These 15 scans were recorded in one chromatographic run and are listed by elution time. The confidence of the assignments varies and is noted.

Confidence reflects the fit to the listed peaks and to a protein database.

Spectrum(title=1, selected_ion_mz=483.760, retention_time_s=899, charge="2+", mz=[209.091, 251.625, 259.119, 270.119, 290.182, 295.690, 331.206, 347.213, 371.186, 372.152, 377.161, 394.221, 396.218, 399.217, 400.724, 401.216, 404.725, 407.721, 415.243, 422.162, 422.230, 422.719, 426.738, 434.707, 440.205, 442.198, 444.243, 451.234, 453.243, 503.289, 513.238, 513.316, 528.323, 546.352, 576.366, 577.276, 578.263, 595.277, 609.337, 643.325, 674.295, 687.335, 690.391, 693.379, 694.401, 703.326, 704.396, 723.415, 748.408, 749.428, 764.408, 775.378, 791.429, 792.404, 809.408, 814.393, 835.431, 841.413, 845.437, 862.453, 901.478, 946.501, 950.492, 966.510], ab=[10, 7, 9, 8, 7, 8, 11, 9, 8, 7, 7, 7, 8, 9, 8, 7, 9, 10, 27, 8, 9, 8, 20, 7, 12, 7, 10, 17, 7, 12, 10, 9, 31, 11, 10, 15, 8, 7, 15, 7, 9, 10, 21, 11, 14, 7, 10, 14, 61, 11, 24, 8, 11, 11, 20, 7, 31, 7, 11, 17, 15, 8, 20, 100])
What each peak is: y7²⁺ 426.738, b4 422.162, b7 +LTR 792.404, y3-NH3 415.243, y4-NH3 528.323, y6-NH3 748.408, y7-NH3 835.431, b7-NH3 775.378, a7 764.408, precursor 966.510
ID: NSGYLTRR
Confidence: 75%

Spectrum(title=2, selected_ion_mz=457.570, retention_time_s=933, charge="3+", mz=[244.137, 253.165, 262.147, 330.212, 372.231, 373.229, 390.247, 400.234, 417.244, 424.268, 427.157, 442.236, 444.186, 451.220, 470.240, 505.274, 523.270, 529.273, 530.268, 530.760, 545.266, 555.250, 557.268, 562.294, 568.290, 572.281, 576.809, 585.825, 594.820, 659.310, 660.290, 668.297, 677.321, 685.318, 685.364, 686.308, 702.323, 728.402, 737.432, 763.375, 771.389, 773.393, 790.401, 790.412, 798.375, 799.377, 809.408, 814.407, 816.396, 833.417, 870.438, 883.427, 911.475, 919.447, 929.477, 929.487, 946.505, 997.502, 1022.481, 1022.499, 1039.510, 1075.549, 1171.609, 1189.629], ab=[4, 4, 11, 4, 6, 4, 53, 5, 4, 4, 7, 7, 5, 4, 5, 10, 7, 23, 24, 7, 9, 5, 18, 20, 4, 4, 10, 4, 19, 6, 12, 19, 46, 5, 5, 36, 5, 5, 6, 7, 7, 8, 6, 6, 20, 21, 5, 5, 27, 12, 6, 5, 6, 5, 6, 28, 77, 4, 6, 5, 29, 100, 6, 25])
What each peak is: none
ID: not identified

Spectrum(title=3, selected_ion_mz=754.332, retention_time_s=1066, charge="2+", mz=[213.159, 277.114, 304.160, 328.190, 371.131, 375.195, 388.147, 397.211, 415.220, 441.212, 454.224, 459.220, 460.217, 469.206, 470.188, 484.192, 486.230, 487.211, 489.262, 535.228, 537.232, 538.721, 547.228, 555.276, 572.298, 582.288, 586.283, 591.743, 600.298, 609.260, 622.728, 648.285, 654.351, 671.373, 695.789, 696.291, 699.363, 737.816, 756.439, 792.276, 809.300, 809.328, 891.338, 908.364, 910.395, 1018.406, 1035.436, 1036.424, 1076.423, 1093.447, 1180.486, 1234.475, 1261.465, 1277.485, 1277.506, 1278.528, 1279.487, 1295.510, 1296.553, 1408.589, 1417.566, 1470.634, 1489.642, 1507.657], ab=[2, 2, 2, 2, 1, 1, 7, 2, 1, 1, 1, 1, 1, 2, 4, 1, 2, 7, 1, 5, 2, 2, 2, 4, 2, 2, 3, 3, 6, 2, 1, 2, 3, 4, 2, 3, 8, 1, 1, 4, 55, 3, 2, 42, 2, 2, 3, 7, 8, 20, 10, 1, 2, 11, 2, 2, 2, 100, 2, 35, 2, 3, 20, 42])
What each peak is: y2 +ER 304.160, y3 +A 375.195, y4 +C(cam) 535.228, y6 +C(cam)N 809.300, y7 +V 908.364, y8 +Q 1036.424, y9 +G 1093.447, y9²⁺ 547.228, y10 +S 1180.486, y11 +N(deam) 1295.510, y12 +I 1408.589, b2 +VI 213.159, b3 +N(deam) 328.190, b4 +S 415.220, b6 +GQ 600.298, b7 +V 699.363, y6-NH3 792.276, y7-NH3 891.338, y8-H2O 1018.406, y9-NH3 1076.423, y9-NH3²⁺ 538.721, y11-H2O 1277.506, y12-H2O²⁺ 695.789, y12-NH3²⁺ 696.291, b4-H2O 397.211, b5-H2O 454.224, b6-H2O 582.288, a6 572.298, a7 671.373, precursor 1507.657, internal N(deam)SGQ 388.147
ID: VIN(deam)SGQVC(cam)NC(cam)AER
Confidence: 99%
Modifications: deamidation on N3, carbamidomethylation on C8 and carbamidomethylation on C10

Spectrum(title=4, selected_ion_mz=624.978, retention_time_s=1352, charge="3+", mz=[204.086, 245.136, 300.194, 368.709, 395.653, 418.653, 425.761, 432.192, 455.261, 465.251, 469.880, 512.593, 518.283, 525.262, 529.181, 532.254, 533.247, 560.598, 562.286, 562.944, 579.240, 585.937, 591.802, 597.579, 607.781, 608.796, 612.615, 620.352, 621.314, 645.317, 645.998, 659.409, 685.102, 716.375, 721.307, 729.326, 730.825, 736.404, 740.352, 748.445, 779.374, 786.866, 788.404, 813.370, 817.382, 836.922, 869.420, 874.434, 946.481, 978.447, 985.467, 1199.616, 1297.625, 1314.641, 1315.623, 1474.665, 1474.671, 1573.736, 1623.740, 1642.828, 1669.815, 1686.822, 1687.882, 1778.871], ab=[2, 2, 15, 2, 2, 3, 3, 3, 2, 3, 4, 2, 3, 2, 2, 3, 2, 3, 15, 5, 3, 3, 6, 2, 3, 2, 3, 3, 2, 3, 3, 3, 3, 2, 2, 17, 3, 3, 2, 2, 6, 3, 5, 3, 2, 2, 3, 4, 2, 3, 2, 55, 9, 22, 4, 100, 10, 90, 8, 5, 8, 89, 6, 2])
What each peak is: y5 736.404, y5²⁺ 368.709, y9 1199.616, y10 +N(deam) 1314.641, y11 +C(cam) 1474.671, y12 +V 1573.736, y13 +I 1686.822, y13³⁺ 562.944, b3 +SVI 300.194, y9-NH3²⁺ 591.802, y10-NH3 1297.625, y11-NH3²⁺ 729.326, y13-NH3 1669.815
ID: SVIVC(cam)N(deam)GYKDREYIR
Confidence: 75%

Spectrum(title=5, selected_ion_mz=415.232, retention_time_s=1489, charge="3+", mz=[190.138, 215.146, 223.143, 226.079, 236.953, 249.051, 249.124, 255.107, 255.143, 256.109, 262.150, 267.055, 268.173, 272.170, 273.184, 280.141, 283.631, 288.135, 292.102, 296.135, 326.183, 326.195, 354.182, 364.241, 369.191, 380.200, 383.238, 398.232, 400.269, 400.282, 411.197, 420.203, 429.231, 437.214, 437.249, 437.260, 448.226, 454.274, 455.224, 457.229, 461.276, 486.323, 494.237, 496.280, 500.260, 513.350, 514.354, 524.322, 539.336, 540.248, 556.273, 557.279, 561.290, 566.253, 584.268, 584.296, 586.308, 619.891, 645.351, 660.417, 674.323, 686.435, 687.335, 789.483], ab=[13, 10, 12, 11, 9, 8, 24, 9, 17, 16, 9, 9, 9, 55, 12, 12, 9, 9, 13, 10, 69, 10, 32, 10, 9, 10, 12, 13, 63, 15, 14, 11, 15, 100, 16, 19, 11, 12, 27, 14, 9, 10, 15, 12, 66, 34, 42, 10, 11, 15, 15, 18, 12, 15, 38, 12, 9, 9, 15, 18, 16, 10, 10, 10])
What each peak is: y2 +PR 272.170, y3 +K 400.269, y4 +L 513.350, y5 +F 660.417, b5 455.224, b6 +E 584.268, y2-NH3 255.143, y3-NH3 383.238, b3-H2O 255.107, b4-H2O 354.182, b5-H2O 437.214, b6-H2O 566.253, a6 556.273
ID: QGSVT(-h2o)EFLKPR
Confidence: 50%
Could also be: QGSVTE(-h2o)FLKPR (prob. 25%); QGS(-h2o)VTEFLKPR (prob. 15%)
These differ only in where the modification sits.

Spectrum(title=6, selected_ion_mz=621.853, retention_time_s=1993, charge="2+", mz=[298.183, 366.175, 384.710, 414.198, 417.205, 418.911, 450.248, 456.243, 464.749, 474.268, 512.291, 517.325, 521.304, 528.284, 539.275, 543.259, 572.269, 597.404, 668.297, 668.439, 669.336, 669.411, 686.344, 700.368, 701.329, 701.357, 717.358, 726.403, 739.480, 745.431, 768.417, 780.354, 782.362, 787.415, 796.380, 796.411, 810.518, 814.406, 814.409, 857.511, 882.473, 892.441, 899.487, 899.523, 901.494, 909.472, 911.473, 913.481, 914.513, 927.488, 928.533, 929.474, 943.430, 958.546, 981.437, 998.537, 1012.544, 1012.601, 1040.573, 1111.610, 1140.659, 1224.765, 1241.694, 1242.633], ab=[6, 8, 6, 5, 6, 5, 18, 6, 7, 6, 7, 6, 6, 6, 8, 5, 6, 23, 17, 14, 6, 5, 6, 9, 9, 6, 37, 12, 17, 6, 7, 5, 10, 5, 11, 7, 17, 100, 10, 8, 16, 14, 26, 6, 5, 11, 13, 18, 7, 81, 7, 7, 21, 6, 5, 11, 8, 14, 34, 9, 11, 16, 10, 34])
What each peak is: b7 700.368, b8 +N 814.406, b9 +L 927.488, b10 +L 1040.573, b11 +A 1111.610, b9-H2O 909.472, internal GENL 414.198
ID: LKGNTGENLLAL
Confidence: 70%

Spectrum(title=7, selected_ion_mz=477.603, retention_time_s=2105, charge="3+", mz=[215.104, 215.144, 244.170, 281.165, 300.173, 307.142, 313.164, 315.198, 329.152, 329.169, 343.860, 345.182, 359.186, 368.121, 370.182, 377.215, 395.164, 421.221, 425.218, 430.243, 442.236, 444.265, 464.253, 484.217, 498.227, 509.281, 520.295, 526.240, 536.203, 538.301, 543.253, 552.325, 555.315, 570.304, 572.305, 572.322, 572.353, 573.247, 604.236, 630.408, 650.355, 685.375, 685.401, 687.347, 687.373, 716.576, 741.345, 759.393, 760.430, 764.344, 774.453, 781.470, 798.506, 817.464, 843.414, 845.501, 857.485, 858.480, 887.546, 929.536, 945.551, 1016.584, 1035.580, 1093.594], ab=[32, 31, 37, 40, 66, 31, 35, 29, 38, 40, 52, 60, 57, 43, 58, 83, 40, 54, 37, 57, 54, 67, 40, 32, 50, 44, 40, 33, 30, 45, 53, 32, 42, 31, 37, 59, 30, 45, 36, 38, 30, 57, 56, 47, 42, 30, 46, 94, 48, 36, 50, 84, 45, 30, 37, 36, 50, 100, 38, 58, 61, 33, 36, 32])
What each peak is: y2 +PK 244.170, y3 +D 359.186, y5 +GR 572.322, y6 +L 685.401, y8 +FL 945.551, y7-NH3 781.470
ID: VEIGSFLLGRDPK
Confidence: 50%

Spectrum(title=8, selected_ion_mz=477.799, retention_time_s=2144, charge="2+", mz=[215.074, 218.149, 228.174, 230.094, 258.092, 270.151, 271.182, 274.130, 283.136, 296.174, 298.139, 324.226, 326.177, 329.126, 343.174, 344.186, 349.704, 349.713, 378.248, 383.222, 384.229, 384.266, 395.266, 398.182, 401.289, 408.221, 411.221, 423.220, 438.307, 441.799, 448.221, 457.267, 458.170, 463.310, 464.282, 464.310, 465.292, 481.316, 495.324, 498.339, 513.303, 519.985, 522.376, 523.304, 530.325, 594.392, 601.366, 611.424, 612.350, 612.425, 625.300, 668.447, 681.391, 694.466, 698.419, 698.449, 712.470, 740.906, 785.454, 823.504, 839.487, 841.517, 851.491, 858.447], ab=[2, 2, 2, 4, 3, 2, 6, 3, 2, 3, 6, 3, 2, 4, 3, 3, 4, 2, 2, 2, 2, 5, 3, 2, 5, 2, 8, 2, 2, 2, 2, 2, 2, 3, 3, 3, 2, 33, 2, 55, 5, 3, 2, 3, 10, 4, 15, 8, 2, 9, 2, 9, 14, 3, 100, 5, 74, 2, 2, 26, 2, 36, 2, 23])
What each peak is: y3 +LLR 401.289, y4 +P 498.339, y5 +L 611.424, y6 +T 712.470, y7 +E 841.517, b3 +IET 344.186, b4 +L 457.267, y3-NH3 384.266, y4-NH3 481.316, y5-NH3 594.392, y6-H2O 694.466, y7-H2O 823.504, b3-H2O 326.177
ID: IETLPLLR
Confidence: 99%
Modifications: none

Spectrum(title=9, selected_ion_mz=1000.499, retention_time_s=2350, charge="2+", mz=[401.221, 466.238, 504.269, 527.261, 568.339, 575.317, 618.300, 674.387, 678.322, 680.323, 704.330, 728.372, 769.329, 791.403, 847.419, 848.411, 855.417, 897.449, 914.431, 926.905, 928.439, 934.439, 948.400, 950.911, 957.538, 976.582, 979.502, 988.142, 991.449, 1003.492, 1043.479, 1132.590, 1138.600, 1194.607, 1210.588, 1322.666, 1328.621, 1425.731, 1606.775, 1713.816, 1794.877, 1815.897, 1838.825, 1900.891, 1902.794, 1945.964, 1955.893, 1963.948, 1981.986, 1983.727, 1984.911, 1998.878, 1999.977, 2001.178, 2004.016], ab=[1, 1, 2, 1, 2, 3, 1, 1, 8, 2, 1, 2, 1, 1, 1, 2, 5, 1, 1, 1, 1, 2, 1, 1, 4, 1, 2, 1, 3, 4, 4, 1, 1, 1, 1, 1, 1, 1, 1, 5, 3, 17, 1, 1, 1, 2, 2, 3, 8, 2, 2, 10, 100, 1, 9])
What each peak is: y3 +YQR 466.238, y5 +PD 678.322, y6 +I 791.403, y9 +DIL 1132.590, y15 1815.897, b7 769.329, b12 1322.666, precursor 1999.977
ID: SPHFNDAVDILIPDYQR
Confidence: 75%

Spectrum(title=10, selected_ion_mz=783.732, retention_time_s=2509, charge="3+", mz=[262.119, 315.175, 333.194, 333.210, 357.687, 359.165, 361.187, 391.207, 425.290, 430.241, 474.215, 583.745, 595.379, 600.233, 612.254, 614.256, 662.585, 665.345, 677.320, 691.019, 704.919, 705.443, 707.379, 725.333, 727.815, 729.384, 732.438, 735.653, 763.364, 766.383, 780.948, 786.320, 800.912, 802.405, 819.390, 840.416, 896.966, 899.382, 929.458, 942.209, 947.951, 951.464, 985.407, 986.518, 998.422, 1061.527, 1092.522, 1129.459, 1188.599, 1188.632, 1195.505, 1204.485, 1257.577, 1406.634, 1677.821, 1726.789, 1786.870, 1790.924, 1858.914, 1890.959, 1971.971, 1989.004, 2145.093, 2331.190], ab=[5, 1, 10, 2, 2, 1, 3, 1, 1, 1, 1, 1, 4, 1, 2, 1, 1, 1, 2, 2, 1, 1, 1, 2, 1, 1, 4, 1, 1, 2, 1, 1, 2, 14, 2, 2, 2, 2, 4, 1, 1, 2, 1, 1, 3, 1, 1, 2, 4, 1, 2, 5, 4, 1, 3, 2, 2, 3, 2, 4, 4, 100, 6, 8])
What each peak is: y4 391.207, y8 802.405, y12 1257.577, y16 1677.821, y17 +L 1790.924, y19 +PT 1989.004, y21 +GV 2145.093, b3 +GFG 262.119, b4 +V 361.187, y19-NH3 1971.971, a4 333.194, internal PTLIAV 595.379
ID: GFGVPTLIAVHPENDPKGEGMAI
Confidence: 90%
Modifications: none

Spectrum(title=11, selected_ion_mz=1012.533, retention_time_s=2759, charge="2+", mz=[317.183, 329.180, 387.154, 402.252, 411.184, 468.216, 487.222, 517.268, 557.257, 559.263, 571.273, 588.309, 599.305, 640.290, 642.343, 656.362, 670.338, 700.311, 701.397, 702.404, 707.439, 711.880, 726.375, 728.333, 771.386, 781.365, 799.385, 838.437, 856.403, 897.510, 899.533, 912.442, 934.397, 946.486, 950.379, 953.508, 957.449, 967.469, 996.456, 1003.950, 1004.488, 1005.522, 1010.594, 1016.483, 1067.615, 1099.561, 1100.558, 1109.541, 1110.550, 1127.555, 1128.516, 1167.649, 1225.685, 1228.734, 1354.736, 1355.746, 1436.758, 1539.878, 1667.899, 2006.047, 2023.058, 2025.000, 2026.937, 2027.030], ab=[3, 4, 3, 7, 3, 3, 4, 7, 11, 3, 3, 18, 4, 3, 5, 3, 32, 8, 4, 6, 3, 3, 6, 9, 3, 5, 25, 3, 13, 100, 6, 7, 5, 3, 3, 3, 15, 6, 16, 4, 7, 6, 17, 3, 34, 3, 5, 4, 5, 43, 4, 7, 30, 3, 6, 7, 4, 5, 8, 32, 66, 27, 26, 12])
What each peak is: y4 402.252, y5 +D 517.268, y6 +A 588.309, y7 +I 701.397, y9 +PV 897.510, y10 +I 1010.594, y11 +G 1067.615, y13 +GT 1225.685, y14 +E 1354.736, y17 +EAL 1667.899, b6 557.257, b7 +L 670.338, b8 +E 799.385, b9 +G 856.403, b10 +T 957.449, b12 +GI 1127.555, b15 +PVI 1436.758, y6-NH3 571.273, b5-H2O 468.216, b8-H2O 781.365, b11-H2O 996.456, b12-H2O 1109.541, a7 642.343, a8 771.386, a12 1099.561, internal GTGI 329.180, a12 iso1 1100.558, b12-H2O iso1 1110.550, y14 iso1 1355.746
ID: ADAVEALEGTGIPVIADGGIR
Confidence: 99%
Modifications: none

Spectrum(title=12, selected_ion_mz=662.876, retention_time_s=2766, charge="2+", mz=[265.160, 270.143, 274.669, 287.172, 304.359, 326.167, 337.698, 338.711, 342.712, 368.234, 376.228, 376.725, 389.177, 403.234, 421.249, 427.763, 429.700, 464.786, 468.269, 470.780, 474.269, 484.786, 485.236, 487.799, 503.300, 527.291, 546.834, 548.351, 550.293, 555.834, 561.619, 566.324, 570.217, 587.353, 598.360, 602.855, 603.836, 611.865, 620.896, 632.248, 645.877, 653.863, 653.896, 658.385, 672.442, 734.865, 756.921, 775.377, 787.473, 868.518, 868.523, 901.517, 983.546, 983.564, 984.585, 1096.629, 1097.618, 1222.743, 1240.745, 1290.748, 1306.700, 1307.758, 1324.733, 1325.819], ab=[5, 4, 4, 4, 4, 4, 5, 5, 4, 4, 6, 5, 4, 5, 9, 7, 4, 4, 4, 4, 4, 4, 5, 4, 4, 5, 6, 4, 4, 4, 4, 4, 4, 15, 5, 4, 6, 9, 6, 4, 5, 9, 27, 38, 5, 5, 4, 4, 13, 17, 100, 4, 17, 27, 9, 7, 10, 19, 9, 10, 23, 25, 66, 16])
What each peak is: y3 +EVR 403.234, y4 +A 474.269, y5 +I 587.353, y6 +A 658.385, y8 +PI 868.523, y9 +D 983.546, y10 +I 1096.629, precursor-H2O²⁺ 653.863
ID: DIIDPIAIAEVR
Confidence: 99%
Modifications: none

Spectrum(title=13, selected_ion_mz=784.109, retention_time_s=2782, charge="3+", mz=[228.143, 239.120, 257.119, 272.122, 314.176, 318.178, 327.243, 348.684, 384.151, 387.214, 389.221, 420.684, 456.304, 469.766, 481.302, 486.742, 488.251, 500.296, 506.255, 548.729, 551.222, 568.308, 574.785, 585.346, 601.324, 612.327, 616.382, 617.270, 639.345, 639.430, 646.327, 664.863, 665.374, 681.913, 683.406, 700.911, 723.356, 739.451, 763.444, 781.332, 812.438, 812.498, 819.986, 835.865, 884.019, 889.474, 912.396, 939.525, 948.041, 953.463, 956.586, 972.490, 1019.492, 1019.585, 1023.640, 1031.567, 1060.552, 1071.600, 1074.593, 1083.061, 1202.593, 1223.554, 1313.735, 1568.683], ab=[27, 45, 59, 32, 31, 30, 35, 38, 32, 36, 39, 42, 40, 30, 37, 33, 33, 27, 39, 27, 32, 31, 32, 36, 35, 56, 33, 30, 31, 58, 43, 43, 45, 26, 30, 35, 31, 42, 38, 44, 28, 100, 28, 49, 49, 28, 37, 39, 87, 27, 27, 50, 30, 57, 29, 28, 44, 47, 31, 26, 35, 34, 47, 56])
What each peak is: y5 616.382, y7 +PV 812.498, y9 +C(cam)V 1071.600, y11 +LE 1313.735, y13²⁺ +LV 763.444, y14²⁺ +L 819.986, y15²⁺ +Q 884.019, y17²⁺ +GA 948.041, b3 +ALE 314.176, y17-NH3²⁺ 939.525, y20-H2O²⁺ 1074.593, b11-H2O 1019.585
ID: ALEAAGAQLLVLEC(cam)VPVELAKR
Confidence: 90%
Modifications: carbamidomethylation on C14

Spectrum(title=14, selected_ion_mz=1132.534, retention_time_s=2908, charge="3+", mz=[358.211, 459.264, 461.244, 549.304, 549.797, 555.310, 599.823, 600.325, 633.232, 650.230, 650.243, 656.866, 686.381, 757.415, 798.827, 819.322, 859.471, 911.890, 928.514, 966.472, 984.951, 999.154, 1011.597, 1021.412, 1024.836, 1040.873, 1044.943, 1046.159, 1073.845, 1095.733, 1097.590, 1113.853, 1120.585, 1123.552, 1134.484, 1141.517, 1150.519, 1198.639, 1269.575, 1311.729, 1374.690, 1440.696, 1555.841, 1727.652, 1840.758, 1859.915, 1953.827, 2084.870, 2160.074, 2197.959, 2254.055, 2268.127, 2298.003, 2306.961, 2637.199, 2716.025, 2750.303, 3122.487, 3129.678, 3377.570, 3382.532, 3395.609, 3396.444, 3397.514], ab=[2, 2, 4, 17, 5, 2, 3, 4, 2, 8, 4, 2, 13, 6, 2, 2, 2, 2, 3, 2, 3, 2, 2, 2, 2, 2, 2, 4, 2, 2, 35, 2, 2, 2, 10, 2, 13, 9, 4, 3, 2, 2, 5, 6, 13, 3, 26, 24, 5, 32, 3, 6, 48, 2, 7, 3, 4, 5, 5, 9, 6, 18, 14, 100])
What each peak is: y6 686.381, y7 +A 757.415, y11 1097.590, y11²⁺ 549.304, y12 +T 1198.639, y12²⁺ 599.823, y13 +I 1311.729, y15 +LM 1555.841, b8 819.322, b11 +SDI 1134.484, b16 1727.652, b17 +I 1840.758, b18 +L 1953.827, b19 +M 2084.870, b20 +I 2197.959, b6-H2O 633.232, internal LMIT 459.264, y12²⁺ iso1 600.325
ID: C(cam)SSSTQPASDIYEDEGILMITPAATAPELTAR
Confidence: 90%
Modifications: carbamidomethylation on C1

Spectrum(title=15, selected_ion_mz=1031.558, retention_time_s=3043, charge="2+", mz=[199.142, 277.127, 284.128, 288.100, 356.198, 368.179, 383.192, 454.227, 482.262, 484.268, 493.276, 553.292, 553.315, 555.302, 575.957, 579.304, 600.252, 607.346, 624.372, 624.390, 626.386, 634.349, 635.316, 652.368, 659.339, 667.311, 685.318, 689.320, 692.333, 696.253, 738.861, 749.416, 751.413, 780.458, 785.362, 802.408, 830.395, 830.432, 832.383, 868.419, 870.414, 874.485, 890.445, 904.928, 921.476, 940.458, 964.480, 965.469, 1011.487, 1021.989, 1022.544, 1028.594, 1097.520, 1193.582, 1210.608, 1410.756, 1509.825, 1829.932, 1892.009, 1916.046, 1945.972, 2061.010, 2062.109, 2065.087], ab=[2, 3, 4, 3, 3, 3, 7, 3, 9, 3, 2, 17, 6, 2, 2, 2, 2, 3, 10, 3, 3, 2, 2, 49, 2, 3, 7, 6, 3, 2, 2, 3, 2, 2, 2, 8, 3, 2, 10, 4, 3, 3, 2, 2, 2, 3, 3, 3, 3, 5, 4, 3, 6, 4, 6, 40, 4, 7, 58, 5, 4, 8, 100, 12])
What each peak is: y6 689.320, y7 +L 802.408, y13 1410.756, y14 +V 1509.825, y18 1892.009, b5 454.227, b6 +V 553.292, b7 +V 652.368, b8 +P 749.416, b10 +GD 921.476, b19 1916.046, b7-H2O 634.349, a7 624.372, precursor-H2O²⁺ 1022.544, precursor 2062.109, internal VV 199.142, internal PADV 383.192, internal PADVV 482.262
ID: GLPADVVPGDILLLDDGRVQ
Confidence: 85%
Modifications: none

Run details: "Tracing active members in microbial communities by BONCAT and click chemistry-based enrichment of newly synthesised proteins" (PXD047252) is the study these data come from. Species in the dataset: Saccharomyces cerevisiae and Escherichia coli str. K-12 substr. W3110. The study develops a workflow to enrich newly synthesised proteins labelled by BONCAT (azidohomoalanine) using click chemistry and streptavidin affinity capture for metaproteomics. It was tested on a mixture of AHA-labelled E. coli shifted from glucose to lactose and unlabelled yeast. It was then applied to a laboratory biogas reactor community shifted from glucose to ethanol. Proteolysis: trypsin. Instrument | Bruker Daltonics timsTOF series.